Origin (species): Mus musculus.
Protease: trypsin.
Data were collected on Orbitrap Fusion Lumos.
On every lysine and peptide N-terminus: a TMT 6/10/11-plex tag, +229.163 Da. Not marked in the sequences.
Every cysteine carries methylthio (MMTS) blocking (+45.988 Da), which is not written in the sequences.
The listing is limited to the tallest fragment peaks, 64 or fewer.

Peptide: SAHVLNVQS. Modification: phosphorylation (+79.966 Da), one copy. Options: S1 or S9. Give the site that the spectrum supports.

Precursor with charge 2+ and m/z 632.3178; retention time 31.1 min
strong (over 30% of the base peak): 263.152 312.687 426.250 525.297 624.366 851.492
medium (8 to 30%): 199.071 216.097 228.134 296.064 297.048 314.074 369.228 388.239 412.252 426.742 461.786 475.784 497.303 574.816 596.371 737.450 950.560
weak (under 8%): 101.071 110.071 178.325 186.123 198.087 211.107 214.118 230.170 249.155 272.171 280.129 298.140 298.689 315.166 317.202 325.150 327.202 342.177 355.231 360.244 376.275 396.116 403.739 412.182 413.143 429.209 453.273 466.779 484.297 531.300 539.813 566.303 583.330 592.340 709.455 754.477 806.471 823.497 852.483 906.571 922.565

The modified site is S9, giving SAHVLNVQS(ph). Looking at b4++ at 312.687, b6++ at 426.250 and b3 at 525.297, the match is with S9, not with S1.

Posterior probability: 99%
Interpreted peaks: 314.074 (y2); 413.143 (y3); 317.202 (b1); 388.239 (b2); 525.297 (b3); 624.366 (b4); 312.687 (b4++); 737.450 (b5); 369.228 (b5++); 851.492 (b6); 426.250 (b6++); 950.560 (b7); 475.784 (b7++); 539.813 (b8++); 216.097 (y2-H3PO4); 296.064 (y2-H2O); 297.048 (y2-NH3); 315.166 (y3-H3PO4); 396.116 (y3-NH3); 429.209 (y4-H3PO4); 466.779 (b7-H2O++); 531.300 (b8-NH3++); 360.244 (a2); 497.303 (a3); 596.371 (a4); 709.455 (a5); 823.497 (a6); 922.565 (a7); 583.330 (parent-H3PO4++); 186.123 (int NV-CO); 214.118 (int NV); 228.134 (int LN); 327.202 (int VLN); 342.177 (int NVQ); 101.071 (imm(Q)); 110.071 (imm(H)); 230.170 (tag ion)